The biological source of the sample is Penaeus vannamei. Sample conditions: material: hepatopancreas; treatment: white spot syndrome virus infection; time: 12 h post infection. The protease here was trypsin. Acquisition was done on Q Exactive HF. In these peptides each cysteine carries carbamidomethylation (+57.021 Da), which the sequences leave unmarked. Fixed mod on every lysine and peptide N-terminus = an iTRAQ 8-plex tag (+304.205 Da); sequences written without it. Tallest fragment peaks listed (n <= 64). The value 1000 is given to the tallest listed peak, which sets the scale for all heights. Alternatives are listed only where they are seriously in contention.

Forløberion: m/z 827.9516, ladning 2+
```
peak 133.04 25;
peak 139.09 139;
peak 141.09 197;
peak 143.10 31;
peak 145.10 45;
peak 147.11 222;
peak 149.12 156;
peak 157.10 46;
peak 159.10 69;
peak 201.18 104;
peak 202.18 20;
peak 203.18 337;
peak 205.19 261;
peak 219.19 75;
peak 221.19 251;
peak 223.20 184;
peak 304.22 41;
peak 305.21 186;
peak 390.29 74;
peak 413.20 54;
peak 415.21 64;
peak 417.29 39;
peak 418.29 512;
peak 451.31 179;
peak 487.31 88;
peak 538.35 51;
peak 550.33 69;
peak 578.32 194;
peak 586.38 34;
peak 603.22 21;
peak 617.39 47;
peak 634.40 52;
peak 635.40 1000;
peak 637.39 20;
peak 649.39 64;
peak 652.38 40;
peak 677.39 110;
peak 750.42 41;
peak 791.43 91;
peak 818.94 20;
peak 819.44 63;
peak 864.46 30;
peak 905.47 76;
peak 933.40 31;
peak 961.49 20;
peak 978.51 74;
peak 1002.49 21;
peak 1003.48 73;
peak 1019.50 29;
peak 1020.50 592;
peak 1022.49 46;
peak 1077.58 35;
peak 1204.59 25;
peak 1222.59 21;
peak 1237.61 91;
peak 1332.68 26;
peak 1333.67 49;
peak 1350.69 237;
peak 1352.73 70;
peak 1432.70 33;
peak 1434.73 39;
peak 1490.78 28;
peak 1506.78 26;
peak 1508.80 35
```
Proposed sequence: LCVNNDPSK, 99%
Mods: only the fixed ones; Elemental formula: C56[13C]14H119N19[15N]2O22S; Mass error: -5.0 ppm; Protein: Chitin-binding type-4 domain-containing protein (C7M84_002280, A0A3R7PPZ3); Protein's organism: Penaeus vannamei; Order not shown by the fragments: none
Annotation: C(cam) immonium 133.04, a1 390.29, b1 418.29, y1 451.31, y2 538.35, a2 550.33, b2 578.32, y3-H2O 617.39, y3 635.40, a3 649.39, b3 677.39, y4 750.42, b4 791.43, parent-H2O++ 818.94, parent-NH3++ 819.44, y5 864.46, b5 905.47, y6-NH3 961.49, y6 978.51, b6-H2O 1002.49, b6-NH3 1003.48, b6 1020.50, y7 1077.58, b8 1204.59, y8 1237.61